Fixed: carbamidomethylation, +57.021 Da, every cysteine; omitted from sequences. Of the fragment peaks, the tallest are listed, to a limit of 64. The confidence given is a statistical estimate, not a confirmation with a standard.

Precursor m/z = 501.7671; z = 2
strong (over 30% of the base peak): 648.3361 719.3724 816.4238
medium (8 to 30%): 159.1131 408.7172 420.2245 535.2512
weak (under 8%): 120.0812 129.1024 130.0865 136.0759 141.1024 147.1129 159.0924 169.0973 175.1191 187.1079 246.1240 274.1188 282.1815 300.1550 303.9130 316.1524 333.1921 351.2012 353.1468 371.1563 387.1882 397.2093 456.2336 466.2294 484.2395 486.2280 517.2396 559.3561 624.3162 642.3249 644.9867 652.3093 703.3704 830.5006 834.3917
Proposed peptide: SVPAIDSWK - 99%
Precursor mass error: +1.4 ppm | Explained intensity: 86% | Cleavages seen: 7 of 8 | Protein match: Phosphoserine aminotransferase (PPAR00522_LOCUS22059, A0A7S0VRF6) | Residues: 160-168 | Measured neutral mass: 1001.520 Da | Residues the ladder does not order: S1-V2
Ion assignments:
* 719.3724 = y6
* 648.3361 = y5
* 816.4238 = y7
* 408.7172 = y7++
* 535.2512 = y4
* 420.2245 = y3
* 159.1131 = a2
* 169.0973 = b2-H2O
* 397.2093 = internal-PAID
* 484.2395 = internal-PAIDS
* 333.1921 = y2
* 187.1079 = b2
* 147.1129 = y1
* 129.1024 = y1-H2O
* 387.1882 = internal-AIDS
* 517.2396 = y4-H2O
* 282.1815 = internal-PAI
* 159.0924 = Imm-W
* 130.0865 = y1-NH3
* 316.1524 = internal-IDS
* 300.1550 = internal-AID
* 246.1240 = internal-SW-CO
* 274.1188 = internal-SW

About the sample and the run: The sample derives from Polytomella sp. SAG 198.80. Protease: trypsin. Spectrometer: Q Exactive HF.